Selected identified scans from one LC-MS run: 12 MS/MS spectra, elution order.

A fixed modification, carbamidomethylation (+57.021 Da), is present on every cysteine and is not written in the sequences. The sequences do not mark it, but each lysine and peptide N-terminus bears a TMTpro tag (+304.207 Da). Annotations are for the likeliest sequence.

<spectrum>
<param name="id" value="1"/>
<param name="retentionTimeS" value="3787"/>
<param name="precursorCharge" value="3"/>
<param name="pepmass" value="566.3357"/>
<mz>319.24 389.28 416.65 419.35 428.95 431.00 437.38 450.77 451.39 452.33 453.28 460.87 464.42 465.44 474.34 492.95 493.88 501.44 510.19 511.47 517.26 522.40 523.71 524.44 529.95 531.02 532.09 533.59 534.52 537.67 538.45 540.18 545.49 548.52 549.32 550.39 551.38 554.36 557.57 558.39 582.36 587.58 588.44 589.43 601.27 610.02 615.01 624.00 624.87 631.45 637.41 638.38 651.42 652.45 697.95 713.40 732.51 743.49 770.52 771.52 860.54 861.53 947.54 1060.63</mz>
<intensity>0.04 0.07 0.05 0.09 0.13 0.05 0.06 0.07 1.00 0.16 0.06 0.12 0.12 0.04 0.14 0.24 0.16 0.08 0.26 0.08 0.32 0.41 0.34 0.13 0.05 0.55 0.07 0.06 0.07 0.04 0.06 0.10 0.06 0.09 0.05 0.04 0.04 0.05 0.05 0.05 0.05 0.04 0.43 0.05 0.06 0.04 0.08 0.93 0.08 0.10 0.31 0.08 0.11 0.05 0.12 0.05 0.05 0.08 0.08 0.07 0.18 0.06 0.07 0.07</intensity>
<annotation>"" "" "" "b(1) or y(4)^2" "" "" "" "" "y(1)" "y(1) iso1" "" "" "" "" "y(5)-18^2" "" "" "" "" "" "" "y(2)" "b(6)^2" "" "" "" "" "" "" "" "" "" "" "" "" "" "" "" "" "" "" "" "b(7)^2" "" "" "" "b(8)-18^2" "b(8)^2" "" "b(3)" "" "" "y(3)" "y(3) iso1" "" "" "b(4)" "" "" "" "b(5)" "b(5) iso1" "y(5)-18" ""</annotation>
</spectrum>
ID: NVITQWEAK (confident)
Molecular formula: C65[13C]14H127N15[15N]4O21
Bond coverage: 6 of 8
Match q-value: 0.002

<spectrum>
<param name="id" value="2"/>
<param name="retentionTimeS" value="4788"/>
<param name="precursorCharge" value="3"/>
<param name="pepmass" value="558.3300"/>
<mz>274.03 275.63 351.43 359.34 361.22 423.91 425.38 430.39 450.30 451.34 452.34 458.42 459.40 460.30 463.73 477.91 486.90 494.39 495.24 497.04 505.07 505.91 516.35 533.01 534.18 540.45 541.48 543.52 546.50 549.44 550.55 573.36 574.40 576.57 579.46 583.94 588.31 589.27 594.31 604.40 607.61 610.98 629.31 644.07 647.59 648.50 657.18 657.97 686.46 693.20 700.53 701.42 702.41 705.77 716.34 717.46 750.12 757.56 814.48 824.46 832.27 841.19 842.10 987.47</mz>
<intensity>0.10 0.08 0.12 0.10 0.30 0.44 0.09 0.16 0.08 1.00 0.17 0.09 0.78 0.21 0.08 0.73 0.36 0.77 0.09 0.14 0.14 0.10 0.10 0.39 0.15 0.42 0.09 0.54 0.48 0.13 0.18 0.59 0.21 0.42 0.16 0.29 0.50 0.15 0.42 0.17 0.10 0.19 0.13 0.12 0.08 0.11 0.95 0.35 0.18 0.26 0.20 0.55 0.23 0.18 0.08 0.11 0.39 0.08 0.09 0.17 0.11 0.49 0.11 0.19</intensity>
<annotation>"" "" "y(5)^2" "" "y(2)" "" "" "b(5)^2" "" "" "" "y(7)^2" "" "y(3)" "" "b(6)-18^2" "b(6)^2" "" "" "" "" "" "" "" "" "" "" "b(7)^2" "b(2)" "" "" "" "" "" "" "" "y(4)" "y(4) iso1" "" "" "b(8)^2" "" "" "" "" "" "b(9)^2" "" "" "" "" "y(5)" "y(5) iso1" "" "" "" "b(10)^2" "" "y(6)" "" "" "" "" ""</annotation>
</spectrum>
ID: IQPDTIIQVWR (fairly confident)
Molecular formula: C71[13C]7H126N18[15N]2O20
Bond coverage: 8 of 10
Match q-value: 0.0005

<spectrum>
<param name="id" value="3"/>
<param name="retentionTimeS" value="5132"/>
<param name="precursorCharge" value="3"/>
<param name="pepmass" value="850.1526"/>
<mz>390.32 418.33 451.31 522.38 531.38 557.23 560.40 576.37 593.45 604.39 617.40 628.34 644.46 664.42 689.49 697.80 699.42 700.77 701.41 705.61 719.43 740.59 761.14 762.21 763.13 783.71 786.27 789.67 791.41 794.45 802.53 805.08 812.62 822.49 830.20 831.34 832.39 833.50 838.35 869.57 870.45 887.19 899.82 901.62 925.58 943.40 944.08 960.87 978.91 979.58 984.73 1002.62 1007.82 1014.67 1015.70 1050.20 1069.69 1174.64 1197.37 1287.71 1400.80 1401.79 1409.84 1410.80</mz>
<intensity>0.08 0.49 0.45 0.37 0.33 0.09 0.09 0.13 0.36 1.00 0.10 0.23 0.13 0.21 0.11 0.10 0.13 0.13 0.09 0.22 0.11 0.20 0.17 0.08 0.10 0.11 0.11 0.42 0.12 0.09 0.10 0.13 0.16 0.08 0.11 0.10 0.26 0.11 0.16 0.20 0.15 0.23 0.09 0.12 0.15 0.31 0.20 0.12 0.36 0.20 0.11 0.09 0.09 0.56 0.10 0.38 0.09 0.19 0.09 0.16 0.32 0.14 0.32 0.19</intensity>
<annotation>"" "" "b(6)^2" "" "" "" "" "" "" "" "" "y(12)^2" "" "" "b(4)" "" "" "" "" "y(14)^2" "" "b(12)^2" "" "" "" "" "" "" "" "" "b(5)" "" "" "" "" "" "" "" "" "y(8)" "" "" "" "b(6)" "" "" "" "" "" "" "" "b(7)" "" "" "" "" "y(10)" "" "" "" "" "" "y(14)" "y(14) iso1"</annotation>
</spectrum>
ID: VDAVLVTHPGADSLPGLNSLLR (fairly confident)
Molecular formula: C107[13C]7H191N29[15N]2O34
Bond coverage: 8 of 21
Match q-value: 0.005

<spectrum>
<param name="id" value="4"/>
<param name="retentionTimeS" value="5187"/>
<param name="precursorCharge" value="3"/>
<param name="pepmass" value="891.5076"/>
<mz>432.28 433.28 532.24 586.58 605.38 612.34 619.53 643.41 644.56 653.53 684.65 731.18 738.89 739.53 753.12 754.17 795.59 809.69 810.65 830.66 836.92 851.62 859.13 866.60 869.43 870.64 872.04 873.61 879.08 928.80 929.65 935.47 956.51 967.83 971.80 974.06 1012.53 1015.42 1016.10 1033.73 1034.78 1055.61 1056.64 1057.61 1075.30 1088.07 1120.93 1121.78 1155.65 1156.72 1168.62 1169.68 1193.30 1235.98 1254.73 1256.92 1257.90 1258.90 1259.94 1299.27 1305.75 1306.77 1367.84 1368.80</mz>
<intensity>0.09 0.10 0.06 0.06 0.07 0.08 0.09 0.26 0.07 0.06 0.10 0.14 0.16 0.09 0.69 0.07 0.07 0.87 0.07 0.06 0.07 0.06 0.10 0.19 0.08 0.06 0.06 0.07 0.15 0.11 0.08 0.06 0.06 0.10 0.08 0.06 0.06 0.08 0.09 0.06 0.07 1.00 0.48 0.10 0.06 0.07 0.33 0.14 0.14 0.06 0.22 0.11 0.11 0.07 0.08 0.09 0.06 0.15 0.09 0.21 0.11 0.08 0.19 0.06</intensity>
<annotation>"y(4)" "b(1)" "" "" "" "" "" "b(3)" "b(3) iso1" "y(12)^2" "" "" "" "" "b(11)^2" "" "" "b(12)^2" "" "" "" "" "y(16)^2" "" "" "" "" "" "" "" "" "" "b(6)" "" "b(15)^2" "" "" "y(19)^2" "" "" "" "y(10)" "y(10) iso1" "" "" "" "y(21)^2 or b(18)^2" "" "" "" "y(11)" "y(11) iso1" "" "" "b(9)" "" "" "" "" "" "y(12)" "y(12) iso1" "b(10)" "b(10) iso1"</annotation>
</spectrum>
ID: QPIPSEGLQLHLPQVLADAVSR (confident)
Molecular formula: C113[13C]7H199N31[15N]2O35
Bond coverage: 9 of 21
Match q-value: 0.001

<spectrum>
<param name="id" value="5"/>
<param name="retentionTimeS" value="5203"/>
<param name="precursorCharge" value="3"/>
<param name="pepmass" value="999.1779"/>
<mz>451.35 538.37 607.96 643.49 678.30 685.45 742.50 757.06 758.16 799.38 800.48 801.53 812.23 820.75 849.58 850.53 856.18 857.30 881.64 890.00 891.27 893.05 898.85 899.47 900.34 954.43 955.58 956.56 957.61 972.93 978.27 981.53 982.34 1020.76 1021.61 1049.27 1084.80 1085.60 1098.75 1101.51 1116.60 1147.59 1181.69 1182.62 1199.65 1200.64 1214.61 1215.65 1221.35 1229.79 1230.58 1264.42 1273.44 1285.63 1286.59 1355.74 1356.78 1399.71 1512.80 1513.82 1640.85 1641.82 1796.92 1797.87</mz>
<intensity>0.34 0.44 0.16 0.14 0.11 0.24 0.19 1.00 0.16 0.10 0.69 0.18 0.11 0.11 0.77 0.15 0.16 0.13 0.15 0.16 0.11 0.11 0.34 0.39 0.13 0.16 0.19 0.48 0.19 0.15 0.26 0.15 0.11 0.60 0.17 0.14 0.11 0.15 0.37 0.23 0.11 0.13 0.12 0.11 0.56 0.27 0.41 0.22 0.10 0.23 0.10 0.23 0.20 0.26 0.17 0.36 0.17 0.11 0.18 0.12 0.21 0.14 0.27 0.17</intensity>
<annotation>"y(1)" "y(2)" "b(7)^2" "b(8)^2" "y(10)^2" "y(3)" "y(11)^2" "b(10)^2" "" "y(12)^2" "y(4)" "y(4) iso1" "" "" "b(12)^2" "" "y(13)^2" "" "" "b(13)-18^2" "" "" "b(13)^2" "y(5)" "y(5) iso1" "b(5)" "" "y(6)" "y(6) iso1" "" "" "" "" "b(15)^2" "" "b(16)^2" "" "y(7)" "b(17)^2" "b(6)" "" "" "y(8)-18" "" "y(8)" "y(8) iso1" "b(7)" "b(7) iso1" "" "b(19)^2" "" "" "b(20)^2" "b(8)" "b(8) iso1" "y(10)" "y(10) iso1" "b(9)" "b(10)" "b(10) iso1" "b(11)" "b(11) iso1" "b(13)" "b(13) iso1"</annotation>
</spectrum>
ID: MTCQEFIANLQGVNEGVDFSK (confident)
Molecular formula: C118[13C]14H209N29[15N]4O41S2
Bond coverage: 16 of 20
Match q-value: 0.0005

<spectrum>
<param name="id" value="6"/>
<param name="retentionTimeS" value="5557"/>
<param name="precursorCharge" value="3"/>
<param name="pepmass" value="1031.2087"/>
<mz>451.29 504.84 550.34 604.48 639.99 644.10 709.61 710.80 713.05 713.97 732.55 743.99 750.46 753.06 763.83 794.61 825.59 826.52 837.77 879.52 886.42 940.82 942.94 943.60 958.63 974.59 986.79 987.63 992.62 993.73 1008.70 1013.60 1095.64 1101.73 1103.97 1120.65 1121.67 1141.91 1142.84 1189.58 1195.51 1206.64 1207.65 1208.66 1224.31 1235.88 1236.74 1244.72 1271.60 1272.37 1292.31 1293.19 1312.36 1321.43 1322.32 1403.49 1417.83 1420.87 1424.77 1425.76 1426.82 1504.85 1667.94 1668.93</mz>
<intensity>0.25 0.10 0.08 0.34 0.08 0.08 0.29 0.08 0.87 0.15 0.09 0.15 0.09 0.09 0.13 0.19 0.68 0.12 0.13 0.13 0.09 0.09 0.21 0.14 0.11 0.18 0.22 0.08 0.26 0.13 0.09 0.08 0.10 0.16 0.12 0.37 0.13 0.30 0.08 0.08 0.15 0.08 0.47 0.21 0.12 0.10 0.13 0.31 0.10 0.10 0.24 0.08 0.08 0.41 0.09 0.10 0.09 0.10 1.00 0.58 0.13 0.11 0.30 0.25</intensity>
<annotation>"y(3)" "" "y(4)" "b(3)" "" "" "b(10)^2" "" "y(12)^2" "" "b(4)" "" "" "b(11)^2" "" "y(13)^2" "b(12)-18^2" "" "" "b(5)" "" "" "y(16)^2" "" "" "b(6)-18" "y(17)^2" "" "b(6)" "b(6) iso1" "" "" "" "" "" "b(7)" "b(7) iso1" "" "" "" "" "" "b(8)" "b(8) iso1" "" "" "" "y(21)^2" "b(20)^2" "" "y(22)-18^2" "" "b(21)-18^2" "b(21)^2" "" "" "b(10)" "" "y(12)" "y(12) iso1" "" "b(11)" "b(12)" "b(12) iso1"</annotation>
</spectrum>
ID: EGLQFIQSPLSYPGTQEQYAVYLR (fairly confident)
Molecular formula: C136[13C]7H216N32[15N]2O42
Bond coverage: 11 of 23
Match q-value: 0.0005

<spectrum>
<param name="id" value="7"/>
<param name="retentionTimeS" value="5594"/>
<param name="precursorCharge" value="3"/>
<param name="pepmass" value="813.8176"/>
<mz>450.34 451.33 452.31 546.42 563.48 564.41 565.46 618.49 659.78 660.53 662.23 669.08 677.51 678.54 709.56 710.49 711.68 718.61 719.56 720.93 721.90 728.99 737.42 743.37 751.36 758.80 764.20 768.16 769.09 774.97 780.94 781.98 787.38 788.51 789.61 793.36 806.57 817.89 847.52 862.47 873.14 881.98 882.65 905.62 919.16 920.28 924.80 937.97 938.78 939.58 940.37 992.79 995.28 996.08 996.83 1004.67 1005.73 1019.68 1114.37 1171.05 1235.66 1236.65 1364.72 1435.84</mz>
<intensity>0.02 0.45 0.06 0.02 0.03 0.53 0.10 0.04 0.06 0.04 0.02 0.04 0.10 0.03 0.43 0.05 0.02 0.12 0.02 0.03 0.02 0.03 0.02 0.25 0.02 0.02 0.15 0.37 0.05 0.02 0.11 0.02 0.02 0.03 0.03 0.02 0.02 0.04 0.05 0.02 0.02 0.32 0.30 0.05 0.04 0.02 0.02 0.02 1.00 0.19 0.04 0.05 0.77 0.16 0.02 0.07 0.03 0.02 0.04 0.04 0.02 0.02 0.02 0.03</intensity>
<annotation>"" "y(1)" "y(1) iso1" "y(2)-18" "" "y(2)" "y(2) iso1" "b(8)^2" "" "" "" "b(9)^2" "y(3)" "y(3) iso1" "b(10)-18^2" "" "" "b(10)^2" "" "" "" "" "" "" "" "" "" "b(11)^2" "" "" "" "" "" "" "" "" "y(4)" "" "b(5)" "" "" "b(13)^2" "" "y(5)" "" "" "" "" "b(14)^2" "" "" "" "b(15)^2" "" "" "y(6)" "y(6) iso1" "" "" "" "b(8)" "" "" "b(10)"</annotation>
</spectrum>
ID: VDLTNPQYTVVVEIIK (confident)
Molecular formula: C100[13C]14H189N21[15N]4O32
Bond coverage: 9 of 15
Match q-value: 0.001

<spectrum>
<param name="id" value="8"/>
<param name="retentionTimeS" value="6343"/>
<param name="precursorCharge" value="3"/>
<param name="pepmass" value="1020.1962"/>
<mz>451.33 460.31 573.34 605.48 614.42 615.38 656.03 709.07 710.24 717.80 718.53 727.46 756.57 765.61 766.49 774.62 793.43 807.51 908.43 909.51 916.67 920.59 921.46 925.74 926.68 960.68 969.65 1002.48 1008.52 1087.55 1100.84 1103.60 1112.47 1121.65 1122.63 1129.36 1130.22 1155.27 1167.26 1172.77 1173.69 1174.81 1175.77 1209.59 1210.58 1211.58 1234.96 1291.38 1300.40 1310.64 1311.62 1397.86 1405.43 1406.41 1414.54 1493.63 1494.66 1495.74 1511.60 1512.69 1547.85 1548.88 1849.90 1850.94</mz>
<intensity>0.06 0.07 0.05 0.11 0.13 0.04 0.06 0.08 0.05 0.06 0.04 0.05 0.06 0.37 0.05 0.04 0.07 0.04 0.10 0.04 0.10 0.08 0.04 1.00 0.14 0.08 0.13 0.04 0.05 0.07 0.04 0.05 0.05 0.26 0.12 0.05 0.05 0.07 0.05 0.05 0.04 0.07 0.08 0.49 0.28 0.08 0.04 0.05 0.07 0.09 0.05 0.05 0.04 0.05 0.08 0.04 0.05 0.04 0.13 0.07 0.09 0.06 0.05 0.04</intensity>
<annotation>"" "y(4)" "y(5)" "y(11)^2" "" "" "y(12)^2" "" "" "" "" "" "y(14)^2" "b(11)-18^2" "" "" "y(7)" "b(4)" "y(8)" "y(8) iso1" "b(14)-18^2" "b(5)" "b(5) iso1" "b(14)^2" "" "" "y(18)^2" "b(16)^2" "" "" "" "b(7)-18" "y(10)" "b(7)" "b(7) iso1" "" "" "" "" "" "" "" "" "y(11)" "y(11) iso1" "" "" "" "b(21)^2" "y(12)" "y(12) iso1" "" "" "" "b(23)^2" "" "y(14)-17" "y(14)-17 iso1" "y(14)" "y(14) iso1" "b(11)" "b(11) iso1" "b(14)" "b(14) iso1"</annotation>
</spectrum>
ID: FLLEISNPDTISNTPGFDGYIDLGR (fairly confident)
Molecular formula: C132[13C]7H213N31[15N]2O44
Bond coverage: 13 of 24
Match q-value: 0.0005

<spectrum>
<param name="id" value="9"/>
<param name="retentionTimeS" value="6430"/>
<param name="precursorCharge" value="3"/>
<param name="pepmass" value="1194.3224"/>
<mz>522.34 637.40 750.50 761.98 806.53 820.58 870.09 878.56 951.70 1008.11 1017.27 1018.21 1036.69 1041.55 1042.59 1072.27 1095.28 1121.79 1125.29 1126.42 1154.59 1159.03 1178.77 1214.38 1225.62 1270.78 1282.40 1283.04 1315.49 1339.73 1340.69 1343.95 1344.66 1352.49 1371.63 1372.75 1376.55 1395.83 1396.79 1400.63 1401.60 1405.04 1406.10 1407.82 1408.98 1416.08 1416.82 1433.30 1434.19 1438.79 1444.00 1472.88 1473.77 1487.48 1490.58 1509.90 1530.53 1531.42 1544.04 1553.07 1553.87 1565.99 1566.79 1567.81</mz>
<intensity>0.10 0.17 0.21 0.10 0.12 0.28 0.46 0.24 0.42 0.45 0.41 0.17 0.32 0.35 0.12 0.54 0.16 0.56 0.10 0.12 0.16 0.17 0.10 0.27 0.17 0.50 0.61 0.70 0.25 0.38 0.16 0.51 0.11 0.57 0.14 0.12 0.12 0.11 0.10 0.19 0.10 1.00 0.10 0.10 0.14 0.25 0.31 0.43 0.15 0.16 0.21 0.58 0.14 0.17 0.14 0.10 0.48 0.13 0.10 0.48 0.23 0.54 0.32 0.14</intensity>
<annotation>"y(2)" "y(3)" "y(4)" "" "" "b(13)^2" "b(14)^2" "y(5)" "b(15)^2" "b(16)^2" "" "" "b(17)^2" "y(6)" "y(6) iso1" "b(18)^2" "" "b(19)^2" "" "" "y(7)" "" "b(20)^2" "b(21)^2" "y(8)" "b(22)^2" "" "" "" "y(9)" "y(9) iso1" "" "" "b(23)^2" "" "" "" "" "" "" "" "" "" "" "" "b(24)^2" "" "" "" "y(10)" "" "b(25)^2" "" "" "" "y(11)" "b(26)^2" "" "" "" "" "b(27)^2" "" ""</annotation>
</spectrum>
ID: ELNHLAVDEASGVVYLGAVNALYQLDAK (confident)
Molecular formula: C149[13C]14H260N36[15N]4O49
Bond coverage: 15 of 27
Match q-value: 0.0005

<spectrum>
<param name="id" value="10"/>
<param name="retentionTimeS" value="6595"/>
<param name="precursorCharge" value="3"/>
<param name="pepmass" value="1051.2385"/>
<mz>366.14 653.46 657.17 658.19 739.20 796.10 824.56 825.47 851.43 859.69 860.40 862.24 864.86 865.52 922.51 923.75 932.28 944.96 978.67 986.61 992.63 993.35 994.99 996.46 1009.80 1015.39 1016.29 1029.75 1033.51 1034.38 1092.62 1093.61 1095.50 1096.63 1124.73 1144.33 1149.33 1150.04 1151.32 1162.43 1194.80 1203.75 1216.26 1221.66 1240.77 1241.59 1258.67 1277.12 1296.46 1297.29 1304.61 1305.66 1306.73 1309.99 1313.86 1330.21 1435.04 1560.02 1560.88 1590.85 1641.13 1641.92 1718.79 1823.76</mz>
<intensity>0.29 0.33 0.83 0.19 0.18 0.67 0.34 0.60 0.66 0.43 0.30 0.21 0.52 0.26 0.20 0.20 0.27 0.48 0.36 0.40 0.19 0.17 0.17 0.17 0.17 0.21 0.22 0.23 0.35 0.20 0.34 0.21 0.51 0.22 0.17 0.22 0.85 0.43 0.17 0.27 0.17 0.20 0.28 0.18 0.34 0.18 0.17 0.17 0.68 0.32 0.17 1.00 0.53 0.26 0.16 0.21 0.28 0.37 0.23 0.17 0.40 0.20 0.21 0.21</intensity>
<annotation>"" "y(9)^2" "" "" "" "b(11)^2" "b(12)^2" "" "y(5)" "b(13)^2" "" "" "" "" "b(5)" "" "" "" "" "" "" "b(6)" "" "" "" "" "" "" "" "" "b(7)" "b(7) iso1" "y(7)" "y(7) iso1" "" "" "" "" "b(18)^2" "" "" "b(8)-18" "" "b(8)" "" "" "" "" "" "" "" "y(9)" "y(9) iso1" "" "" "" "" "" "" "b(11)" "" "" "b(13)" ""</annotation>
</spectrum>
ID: FDLEIAVEQQLGAQPLPFPGMDK (fairly confident)
Molecular formula: C132[13C]14H229N29[15N]4O41S
Bond coverage: 10 of 22
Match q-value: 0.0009

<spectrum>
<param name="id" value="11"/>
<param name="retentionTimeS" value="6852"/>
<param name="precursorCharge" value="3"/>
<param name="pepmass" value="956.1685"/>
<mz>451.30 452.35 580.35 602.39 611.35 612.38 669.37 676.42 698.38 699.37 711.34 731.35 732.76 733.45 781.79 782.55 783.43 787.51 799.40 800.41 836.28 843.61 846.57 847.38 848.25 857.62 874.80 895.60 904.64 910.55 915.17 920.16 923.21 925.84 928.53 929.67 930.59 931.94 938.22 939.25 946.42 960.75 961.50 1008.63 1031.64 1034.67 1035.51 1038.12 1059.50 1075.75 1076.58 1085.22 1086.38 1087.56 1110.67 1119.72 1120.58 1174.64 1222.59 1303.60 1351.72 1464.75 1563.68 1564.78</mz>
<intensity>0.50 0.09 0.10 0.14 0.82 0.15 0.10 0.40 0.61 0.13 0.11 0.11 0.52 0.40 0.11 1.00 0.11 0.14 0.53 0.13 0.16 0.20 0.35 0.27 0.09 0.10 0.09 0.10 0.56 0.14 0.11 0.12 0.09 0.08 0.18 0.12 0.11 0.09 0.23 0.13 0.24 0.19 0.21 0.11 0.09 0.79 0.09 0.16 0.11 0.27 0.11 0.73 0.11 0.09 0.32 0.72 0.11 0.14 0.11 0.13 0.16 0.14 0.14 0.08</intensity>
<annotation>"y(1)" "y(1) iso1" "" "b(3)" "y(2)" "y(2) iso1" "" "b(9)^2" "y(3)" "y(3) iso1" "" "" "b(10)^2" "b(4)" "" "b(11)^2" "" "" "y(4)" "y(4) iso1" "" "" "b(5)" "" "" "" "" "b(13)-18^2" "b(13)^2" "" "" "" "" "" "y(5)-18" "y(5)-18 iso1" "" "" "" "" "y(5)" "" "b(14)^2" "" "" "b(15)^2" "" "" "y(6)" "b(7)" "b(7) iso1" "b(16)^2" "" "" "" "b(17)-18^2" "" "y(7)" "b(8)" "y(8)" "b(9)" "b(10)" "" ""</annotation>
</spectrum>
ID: LALMLNDM[+15.9949]ELVEDIFTSCK (confident)
Molecular formula: C113[13C]14H210N24[15N]4O39S3
Bond coverage: 15 of 18
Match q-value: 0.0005

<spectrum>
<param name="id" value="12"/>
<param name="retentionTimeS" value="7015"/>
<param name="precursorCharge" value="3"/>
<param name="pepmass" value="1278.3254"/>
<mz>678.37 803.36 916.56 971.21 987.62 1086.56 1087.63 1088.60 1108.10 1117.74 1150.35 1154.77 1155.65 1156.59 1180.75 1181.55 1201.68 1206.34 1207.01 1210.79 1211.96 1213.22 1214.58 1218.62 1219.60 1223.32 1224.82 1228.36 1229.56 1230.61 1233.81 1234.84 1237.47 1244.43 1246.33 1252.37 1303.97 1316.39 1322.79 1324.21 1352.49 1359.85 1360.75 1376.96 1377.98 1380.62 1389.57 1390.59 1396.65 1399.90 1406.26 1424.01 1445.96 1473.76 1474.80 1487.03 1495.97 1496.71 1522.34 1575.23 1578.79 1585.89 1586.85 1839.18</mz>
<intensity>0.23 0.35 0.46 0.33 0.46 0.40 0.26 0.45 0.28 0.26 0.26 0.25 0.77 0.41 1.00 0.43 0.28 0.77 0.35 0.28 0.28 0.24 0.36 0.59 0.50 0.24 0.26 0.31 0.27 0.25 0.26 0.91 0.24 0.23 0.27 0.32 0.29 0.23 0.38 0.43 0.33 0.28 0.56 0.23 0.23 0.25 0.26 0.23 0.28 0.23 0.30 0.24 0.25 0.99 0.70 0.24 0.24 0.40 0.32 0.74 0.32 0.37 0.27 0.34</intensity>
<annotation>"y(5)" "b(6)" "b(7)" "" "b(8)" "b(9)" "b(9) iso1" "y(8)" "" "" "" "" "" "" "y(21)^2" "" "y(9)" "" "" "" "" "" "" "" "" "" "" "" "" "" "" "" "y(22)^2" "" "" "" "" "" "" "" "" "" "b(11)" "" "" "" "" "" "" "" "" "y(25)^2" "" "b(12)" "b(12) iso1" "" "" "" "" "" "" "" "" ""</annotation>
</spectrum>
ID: AAGELGIAVCNIPSAAVEETADSTICHILNLYR (fairly confident)
Molecular formula: C159[13C]7H271N43[15N]2O54S2
Bond coverage: 9 of 32
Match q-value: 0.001

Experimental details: Species: Homo sapiens. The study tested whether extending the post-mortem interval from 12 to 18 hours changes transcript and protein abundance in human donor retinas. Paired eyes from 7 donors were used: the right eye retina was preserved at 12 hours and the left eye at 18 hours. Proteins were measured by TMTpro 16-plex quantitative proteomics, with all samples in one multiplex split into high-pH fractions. Recorded for this sample: material: retina (macular punch inferior to fovea); mixed in multiplex: post-mortem interval 12 h and 18 h, 7 donors; fraction: high pH fraction 30% acetonitrile. Enzyme: trypsin. Instrument = Orbitrap Eclipse; fragmentation = CID. MS2 resolution: low (0.5 m/z tolerance).